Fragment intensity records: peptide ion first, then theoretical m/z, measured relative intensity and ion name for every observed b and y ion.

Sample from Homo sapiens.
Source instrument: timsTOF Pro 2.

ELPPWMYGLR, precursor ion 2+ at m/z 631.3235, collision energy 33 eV
• 288.203 / 46 <y2>
• 345.224 / 33 <y3>
• 508.288 / 100 <y4>
• 639.328 / 40 <y5>
• 825.408 / 32 <y6>
• 922.460 / 28 <y7>
• 1019.513 / 46 <y8>

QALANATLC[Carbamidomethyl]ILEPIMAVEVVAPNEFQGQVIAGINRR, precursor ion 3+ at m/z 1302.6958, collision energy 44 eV
• 384.224 / 89 <b4>
• 783.436 / 23 <b8>
• 849.955 / 19 <y15^2>
• 885.474 / 51 <y16^2>
• 943.467 / 43 <b9>
• 984.542 / 100 <y18^2>
• 1169.635 / 58 <b11>
• 1298.677 / 53 <b12>
• 1304.705 / 100 <y24^2>
• 1425.768 / 21 <y26^2>
• 1482.310 / 21 <y27^2>
• 1562.326 / 21 <y28^2>

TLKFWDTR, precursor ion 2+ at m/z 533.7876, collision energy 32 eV
• 276.167 / 62 <y2>
• 490.302 / 16 <b4>
• 577.273 / 70 <y4>
• 724.341 / 100 <y5>
• 791.409 / 84 <b6>
• 852.436 / 62 <y6>

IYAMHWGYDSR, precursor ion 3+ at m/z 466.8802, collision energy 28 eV
• 262.151 / 100 <y2>
• 377.178 / 91 <y3>
• 460.704 / 29 <y7^2>
• 526.224 / 16 <y8^2>
• 540.241 / 21 <y4>
• 597.263 / 20 <y5>
• 643.275 / 40 <y10^2>
• 783.342 / 93 <y6>
• 1122.479 / 47 <y9>

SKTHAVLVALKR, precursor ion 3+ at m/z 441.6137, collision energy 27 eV
• 263.143 / 22 <b5^2>
• 303.214 / 40 <y2>
• 312.677 / 22 <b6^2>
• 369.219 / 14 <b7^2>
• 416.298 / 41 <y3>
• 454.241 / 12 <b4>
• 487.335 / 100 <y4>
• 503.830 / 16 <y9^2>
• 525.278 / 39 <b5>
• 586.404 / 40 <y5>
• 624.346 / 40 <b6>
• 699.488 / 32 <y6>
• 737.430 / 5 <b7>
• 798.556 / 41 <y7>
• 869.593 / 22 <y8>

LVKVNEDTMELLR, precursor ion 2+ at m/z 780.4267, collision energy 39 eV
• 213.160 / 75 <b2>
• 440.323 / 69 <b4>
• 554.366 / 71 <b5>
• 1006.487 / 100 <y8>
• 1120.530 / 82 <y9>
• 1347.694 / 23 <y11>
• 1446.762 / 34 <y12>

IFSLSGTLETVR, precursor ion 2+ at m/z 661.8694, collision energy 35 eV
• 261.160 / 22 <b2>
• 348.192 / 61 <b3>
• 375.235 / 24 <y3>
• 504.278 / 8 <y4>
• 548.308 / 52 <b5>
• 605.329 / 48 <b6>
• 617.362 / 11 <y5>
• 718.409 / 12 <y6>
• 775.431 / 30 <y7>
• 862.463 / 100 <y8>
• 975.547 / 22 <y9>
• 1062.579 / 31 <y10>
• 1209.647 / 55 <y11>

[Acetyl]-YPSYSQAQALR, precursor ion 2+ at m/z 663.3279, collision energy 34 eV
• 303.134 / 10 <b2>
• 390.166 / 16 <b3>
• 553.229 / 8 <b4>
• 773.426 / 100 <y7>
• 936.490 / 49 <y8>
• 1023.522 / 73 <y9>

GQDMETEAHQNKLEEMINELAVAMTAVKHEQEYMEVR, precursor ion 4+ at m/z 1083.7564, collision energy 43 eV
• 534.270 / 72 <y4>
• 561.197 / 98 <b5>
• 610.772 / 94 <y9^2>
• 674.819 / 46 <y10^2>
• 697.334 / 65 <y5>
• 741.836 / 46 <b13^2>
• 791.288 / 19 <b7>
• 806.357 / 24 <b14^2>
• 875.916 / 46 <y14^2>
• 911.435 / 48 <y15^2>
• 936.399 / 96 <b16^2>
• 992.941 / 70 <b17^2>
• 999.384 / 19 <b9>
• 1053.030 / 22 <y18^2>
• 1174.572 / 100 <y20^2>
• 1220.536 / 43 <y9>
• 1231.114 / 96 <y21^2>
• 1241.485 / 44 <b11>
• 1291.597 / 41 <b23^2>
• 1296.635 / 19 <y22^2>
• 1369.580 / 39 <b12>
• 1556.741 / 20 <b28^2>

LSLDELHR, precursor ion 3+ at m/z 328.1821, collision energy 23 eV
• 312.178 / 68 <y2>
• 335.169 / 56 <y5^2>
• 425.262 / 100 <y3>
• 554.305 / 57 <y4>
• 669.331 / 48 <y5>
• 782.416 / 24 <y6>